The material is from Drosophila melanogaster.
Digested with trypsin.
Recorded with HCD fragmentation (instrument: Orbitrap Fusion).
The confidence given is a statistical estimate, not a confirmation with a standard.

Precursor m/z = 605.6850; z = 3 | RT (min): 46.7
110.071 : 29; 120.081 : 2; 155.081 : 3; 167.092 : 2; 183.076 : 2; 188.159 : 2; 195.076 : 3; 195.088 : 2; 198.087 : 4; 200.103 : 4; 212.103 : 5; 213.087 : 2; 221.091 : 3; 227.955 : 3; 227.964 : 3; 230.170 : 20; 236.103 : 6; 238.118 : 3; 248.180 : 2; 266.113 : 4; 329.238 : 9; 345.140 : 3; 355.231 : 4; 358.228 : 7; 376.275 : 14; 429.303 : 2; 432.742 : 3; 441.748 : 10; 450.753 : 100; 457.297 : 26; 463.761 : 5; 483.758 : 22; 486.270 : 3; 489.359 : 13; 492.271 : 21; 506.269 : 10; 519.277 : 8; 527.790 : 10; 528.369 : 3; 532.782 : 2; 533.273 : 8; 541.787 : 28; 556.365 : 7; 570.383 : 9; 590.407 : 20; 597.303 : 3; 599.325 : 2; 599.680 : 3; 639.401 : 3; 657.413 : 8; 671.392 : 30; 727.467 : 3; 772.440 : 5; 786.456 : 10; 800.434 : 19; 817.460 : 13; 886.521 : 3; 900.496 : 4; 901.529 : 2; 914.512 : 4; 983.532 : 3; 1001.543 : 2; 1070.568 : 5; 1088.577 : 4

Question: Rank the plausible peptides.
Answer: [TMT6plex]-QVLSEQSSHTLK[TMT6plex]
Confidence: 0.99

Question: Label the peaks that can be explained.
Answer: 376.28: y1 | 489.36: y2 | 590.41: y3 | 727.47: y4 | 901.53: y6 | 358.23: b1 | 457.30: b2 | 570.38: b3 | 657.41: b4 | 786.46: b5 | 914.51: b6 | 1001.54: b7 | 1088.58: b8 | 355.23: y4-H2O 2+ | 639.40: b4-H2O | 983.53: b7-H2O | 1070.57: b8-H2O | 429.30: a2 | 886.52: a6 | 599.68: prec-H2O 3+ | 345.14: int. SEQ | 110.07: imm H | 230.17: whole tag

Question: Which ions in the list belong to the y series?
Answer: y1, y2, y3, y4 and y6.